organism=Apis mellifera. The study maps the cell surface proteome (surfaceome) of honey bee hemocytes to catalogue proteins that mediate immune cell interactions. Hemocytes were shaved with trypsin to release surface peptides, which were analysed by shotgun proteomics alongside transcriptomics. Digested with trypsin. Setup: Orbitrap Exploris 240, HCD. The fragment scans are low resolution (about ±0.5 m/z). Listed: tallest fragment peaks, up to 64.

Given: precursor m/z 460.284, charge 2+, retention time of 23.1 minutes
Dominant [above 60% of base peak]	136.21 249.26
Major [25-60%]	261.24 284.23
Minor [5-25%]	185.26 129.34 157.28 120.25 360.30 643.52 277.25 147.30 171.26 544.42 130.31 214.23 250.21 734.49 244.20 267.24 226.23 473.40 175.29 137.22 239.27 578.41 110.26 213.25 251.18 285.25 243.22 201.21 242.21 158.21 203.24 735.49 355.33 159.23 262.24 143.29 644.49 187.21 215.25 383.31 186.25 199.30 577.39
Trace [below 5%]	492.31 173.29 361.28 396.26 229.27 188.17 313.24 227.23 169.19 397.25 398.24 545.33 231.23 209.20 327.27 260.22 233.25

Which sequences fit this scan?
YIVALVNK - 99%

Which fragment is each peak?
y1 at 147.30; y2-H2O at 243.22; y2-NH3 at 244.20; a2 at 249.26; y2 at 261.24; b2 at 277.25; y3 at 360.30; y3 iso1 at 361.28; y4 at 473.40; y5 at 544.42; y5 iso1 at 545.33; y6 at 643.52; y6 iso1 at 644.49

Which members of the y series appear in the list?
y1, y2, y3, y4, y5 and y6.

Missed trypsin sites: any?
No.

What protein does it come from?
Uncharacterized protein LOC409180 isoform X1 (LOC409180, A0A7M7IMH5), residues 194 to 201.